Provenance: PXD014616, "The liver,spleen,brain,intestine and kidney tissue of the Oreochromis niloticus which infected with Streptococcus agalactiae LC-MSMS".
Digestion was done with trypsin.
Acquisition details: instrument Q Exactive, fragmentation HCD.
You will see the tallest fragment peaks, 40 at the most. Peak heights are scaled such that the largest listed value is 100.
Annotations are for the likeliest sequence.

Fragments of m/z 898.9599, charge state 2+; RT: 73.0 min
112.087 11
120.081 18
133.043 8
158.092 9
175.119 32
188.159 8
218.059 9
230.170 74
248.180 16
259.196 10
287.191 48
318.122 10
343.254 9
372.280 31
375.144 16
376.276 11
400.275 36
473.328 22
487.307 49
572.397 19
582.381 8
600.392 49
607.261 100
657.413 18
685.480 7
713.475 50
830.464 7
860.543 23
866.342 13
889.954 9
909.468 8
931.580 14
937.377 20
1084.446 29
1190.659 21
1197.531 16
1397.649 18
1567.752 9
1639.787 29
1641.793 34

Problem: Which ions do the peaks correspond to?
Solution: y6 at 607.261 | cleaved tag at 230.170 | b5 at 713.475 | b3 at 487.307 | b4 at 600.392 | b1 at 287.191 | b2 at 400.275 | y1 at 175.119 | a2 at 372.280 | y11 at 1084.446 | b6 at 860.543 | b10 at 1190.659 | y10 at 937.377 | a4 at 572.397 | y14 at 1397.649 | imm. F at 120.081 | y3-NH3 at 375.144 | y12 at 1197.531 | b7 at 931.580 | y9 at 866.342 | imm. R-NH3 at 112.087 | a1 at 259.196 | y2-NH3 at 318.122 | GC(+57.02) internal at 218.059 | p-H2O(2+) at 889.954 | y1-NH3 at 158.092 | imm. C(cam) at 133.043 | b4-H2O at 582.381 | a5 at 685.480

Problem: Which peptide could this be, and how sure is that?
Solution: (+229.16)-GISLLFASGDSGAGC(+57.02)R
Certainty: 99%
Lower-ranked matches: none

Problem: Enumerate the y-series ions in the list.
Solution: y1, y6, y9, y10, y11, y12 and y14.

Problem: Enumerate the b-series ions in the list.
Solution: b1, b2, b3, b4, b5, b6, b7 and b10.

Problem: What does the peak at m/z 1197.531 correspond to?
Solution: What appears at m/z 1197.531 is y12, namely the last 12 residues (LFASGDSGAGCR), charge 1+.

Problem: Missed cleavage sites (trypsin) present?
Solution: None were missed.